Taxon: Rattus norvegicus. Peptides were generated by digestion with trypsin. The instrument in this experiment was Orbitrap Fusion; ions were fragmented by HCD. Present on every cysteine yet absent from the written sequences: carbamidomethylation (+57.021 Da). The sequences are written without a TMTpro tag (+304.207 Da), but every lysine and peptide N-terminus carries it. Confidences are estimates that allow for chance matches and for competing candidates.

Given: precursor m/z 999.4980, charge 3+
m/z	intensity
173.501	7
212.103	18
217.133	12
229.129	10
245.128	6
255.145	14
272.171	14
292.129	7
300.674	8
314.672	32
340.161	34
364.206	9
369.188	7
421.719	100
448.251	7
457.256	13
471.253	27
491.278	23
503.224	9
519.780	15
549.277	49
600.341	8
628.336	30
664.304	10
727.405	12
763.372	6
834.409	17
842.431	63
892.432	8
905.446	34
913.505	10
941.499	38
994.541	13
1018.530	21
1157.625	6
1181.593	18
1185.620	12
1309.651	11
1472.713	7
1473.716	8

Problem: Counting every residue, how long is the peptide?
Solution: Length: 23 residues.

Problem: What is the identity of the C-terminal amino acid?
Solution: Arginine [R].

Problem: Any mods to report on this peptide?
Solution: No modification to report.

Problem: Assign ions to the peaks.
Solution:
212.10 → int. PN
217.13 → int. PF-CO
245.13 → int. PF
255.15 → y2-NH3
272.17 → y2
292.13 → int. QY
314.67 → b3++
340.16 → int. PNQ
364.21 → b4++
369.19 → y3-NH3
421.72 → b5++
471.25 → b6++
491.28 → b2
503.22 → int. PNQY
519.78 → b7++
549.28 → y4
600.34 → a3
628.34 → b3
664.30 → y5
727.41 → b4
763.37 → y6
834.41 → y7
842.43 → b5
905.45 → y8
913.51 → a6
941.50 → b6
1018.53 → y9
1157.63 → a8
1181.59 → y10
1185.62 → b8
1309.65 → y11
1472.71 → y12
1473.72 → y12 13C

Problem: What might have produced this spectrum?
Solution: GEHVDVPFPNQYQYIAAVDYNPR (99%)

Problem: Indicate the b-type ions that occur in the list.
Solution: b2, b3, b4, b5, b6, b7 and b8.

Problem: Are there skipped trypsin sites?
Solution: It has none.